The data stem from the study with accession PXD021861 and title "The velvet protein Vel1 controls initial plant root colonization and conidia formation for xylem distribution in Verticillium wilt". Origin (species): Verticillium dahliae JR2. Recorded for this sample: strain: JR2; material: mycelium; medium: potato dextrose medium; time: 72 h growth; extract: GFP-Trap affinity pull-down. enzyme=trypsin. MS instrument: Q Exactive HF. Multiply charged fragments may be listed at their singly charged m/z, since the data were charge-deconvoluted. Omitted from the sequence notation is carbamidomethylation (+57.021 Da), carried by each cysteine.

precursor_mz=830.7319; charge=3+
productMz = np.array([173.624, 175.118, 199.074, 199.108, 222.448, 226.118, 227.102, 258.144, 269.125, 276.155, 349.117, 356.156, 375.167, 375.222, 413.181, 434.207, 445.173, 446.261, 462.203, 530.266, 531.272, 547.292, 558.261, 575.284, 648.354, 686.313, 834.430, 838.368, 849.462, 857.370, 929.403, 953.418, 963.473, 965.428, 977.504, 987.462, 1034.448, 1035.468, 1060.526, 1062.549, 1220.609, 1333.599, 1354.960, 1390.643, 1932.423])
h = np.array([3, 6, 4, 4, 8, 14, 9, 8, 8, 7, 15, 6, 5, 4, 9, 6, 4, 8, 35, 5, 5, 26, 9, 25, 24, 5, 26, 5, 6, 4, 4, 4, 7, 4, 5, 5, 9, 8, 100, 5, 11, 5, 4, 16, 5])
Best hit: ISM(ox)NLPGNSGLGGSEPEWTTAVEK, probability 0.90
Chemical formula: C106H168N28O39S; Calculated monoisotopic mass: 2489.1744 Da; Precursor error: -0.2 ppm; Species: Verticillium dahliae; Residues the ladder does not order: I1-N4, P6-G10, G12-E15, E23-K24
Fragment matches: [(199.11, "internal EP-CO"), (227.10, "internal EP"), (258.14, "y2-H2O"), (269.13, "internal PGN"), (276.16, "y2"), (349.12, "internal SM(ox)N"), (356.16, "internal PGNS"), (375.17, "internal M(ox)NL"), (375.22, "y3"), (413.18, "internal PEW"), (434.21, "a4"), (445.17, "b4-NH3"), (446.26, "y4"), (462.20, "b4"), (547.29, "a5"), (558.26, "b5-NH3"), (575.28, "b5"), (648.35, "y6"), (686.31, "internal PEWTTA"), (834.43, "y7"), (963.47, "y8"), (987.46, "b10"), (1060.53, "y9"), (1390.64, "y13")]